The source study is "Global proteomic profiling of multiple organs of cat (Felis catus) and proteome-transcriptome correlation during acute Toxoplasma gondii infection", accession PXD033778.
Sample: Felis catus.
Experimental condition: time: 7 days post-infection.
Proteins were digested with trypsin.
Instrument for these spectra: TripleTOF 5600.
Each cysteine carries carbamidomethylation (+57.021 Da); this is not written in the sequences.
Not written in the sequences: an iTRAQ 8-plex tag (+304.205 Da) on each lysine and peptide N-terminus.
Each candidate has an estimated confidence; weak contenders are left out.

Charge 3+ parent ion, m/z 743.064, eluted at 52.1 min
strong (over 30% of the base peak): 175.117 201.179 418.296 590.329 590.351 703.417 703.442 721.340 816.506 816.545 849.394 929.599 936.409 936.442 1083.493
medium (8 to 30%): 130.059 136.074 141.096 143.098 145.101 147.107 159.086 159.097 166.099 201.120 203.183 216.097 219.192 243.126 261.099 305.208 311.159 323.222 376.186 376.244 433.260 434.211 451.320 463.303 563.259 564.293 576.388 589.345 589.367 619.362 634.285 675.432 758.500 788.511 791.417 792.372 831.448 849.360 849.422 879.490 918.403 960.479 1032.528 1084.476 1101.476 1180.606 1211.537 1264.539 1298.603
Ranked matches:
1. LGDLLISQFSGASAEQMR (0.99)
PTMs: only the fixed ones; Monoisotopic mass: 2226.1621 Da; Share of listed intensity explained: 41%; From protein: Rho guanine nucleotide exchange factor 2 (ARHGEF2, A0ABI7XCH7)
Fragment assignments: 175.117 [y1], 216.097 [SGA internal], 418.296 [b1], 434.211 [y3], 563.259 [y4], 590.351 [b3], 675.432 [a4], 703.417 [b4], 721.340 [y6], 792.372 [y7], 816.506 [b5], 849.394 [y8], 918.403 [y9-H2O], 929.599 [b6], 936.409 [y9], 1083.493 [y10], 1211.537 [y11], 1298.603 [y12]